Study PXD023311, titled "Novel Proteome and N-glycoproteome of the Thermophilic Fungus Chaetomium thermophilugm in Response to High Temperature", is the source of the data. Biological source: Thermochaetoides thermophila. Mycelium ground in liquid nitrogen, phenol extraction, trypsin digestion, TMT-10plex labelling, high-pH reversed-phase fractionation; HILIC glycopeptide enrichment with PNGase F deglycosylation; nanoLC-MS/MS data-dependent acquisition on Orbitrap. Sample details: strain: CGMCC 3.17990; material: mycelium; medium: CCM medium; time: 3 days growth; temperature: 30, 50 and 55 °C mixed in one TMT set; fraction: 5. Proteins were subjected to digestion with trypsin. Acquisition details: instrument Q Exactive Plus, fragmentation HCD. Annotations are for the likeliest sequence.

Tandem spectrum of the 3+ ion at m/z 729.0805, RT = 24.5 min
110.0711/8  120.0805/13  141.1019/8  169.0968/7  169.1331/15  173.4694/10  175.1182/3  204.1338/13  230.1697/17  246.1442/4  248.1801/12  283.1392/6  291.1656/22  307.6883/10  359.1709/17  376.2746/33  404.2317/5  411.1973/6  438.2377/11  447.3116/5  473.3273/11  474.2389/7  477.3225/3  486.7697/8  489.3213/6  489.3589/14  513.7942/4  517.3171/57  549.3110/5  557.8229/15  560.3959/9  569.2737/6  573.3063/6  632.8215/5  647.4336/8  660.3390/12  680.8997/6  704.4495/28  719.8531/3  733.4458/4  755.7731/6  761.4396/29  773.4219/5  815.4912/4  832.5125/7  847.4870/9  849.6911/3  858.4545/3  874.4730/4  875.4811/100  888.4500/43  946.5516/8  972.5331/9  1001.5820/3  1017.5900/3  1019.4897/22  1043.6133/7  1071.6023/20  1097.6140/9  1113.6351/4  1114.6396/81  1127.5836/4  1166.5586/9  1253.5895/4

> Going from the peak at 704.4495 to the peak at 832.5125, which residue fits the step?
For a gap of 128.0630, the match is glutamine (Q), with residue mass 128.0586.

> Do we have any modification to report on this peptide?
Yes, the peptide has a TMT 6/10/11-plex tag on the N-terminus and a TMT 6/10/11-plex tag on K17.

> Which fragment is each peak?
y1: 376.2746
y2: 489.3589
y3: 560.3959
y4: 647.4336
y5: 704.4495
y6: 832.5125
y7: 946.5516
y8: 1017.5900
y9: 1114.6396
y9^2: 557.8229
b2: 404.2317
b3: 517.3171
b5: 761.4396
b6: 875.4811
b7: 972.5331
b8: 1071.6023
y9-NH3: 1097.6140
y9-NH3^2: 549.3110
b6-NH3: 858.4545
a3: 489.3213
a5: 733.4458
a6: 847.4870
a8: 1043.6133
internal PA-CO: 141.1019
internal PA: 169.0968
internal PAN: 283.1392
internal PFN: 359.1709
internal PANQ: 411.1973
imm. F: 120.0805
cleaved tag: 230.1697

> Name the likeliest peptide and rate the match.
- (+229.16)-SSLPFNPVPANQGSAIK(+229.16) (99%)

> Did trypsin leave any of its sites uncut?
Count: 0.

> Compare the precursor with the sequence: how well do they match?
The error is -5.1 ppm, given a calculated m/z of 729.0842.